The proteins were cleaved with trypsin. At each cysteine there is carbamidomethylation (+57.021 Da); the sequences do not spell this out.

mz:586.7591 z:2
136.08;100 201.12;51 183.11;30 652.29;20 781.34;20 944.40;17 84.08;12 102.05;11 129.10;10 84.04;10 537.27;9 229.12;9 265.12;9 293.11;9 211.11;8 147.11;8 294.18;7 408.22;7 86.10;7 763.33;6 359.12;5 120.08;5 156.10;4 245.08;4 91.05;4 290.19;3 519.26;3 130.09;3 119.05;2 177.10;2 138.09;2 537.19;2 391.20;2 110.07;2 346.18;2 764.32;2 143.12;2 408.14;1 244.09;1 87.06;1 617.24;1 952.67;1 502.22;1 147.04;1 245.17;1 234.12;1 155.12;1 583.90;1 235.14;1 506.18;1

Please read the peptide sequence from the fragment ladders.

The 2+ precursor at m/z 586.7591 corresponds to a neutral mass of 1171.504 Da.

y fragments, read from the C-terminus, starting with one water and one proton (19.018):
y1 147.11: +128.09 = K
y2 294.18: +147.07 = F
y3 408.22: +114.04 = N
y4 537.27: +129.05 = E
y5 652.29: +115.02 = D
y6 781.34: +129.05 = E
y7 944.40: +163.06 = Y
Beyond the last y ion, up to the whole peptide (MH+): 228.11 = possibly D + L/I, or E + V, or M + P

These singly charged ions give only part of the sequence: {228.11}YEDENFK.

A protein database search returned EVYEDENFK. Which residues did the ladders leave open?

228.11: EV, 228.111 by calculation
Calculated mass 1171.503 Da; observed 1171.504 Da.

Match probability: 0.99
Peak identities: 147.11 [y1], 294.18 [y2], 408.22 [y3], 537.27 [y4], 652.29 [y5], 781.34 [y6], 944.40 [y7], 229.12 [b2], 129.10 [y1-H2O], 130.09 [y1-NH3], 391.20 [y3-NH3], 519.26 [y4-H2O], 763.33 [y6-H2O], 211.11 [b2-H2O], 102.05 [a1], 201.12 [a2], 244.09 [int EN], 245.08 [int ED], 265.12 [int YE-CO], 293.11 [int YE], 359.12 [int DEN], 408.14 [int YED], 506.18 [int DENF], 84.04 [immonium E-H2O], 84.08 [immonium K-NH3], 87.06 [immonium N], 120.08 [immonium F], 136.08 [immonium Y]